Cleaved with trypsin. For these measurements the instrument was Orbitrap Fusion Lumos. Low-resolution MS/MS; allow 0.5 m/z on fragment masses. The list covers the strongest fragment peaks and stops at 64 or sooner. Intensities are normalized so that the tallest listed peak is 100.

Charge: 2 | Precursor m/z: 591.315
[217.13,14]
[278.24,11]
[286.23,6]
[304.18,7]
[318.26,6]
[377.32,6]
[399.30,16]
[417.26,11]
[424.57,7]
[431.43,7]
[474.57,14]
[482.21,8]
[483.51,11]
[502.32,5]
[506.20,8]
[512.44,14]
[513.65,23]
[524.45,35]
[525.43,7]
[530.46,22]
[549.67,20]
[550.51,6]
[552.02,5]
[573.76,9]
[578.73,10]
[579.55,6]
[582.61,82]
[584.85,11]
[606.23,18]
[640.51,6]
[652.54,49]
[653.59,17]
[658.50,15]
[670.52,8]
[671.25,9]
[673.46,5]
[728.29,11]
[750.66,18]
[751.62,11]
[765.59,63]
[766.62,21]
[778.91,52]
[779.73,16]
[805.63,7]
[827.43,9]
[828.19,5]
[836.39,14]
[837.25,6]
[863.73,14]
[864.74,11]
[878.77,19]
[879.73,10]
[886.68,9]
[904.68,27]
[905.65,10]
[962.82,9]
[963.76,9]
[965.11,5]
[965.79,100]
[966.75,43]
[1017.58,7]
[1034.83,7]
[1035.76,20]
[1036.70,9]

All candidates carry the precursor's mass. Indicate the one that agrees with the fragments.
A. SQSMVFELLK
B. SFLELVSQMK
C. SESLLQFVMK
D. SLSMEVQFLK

C: SESLLQFVMK.

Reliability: 0.99
Explained peaks: b2 (217.13), y2 (278.24), b3-H2O (286.23), b3 (304.18), y3 (377.32), b4-H2O (399.30), b4 (417.26), y8(2+) (483.51), b5-H2O (512.44), y4 (524.45), y4 iso1 (525.43), b5 (530.46), precursor-H2O(2+) (582.61), b6-H2O (640.51), y5 (652.54), y5 iso1 (653.59), b6 (658.50), y6 (765.59), y6 iso1 (766.62), b7 (805.63), y7 (878.77), y7 iso1 (879.73), b8-H2O (886.68), b8 (904.68), b8 iso1 (905.65), y8 (965.79), y8 iso1 (966.75), b9-H2O (1017.58), b9 (1035.76), b9 iso1 (1036.70)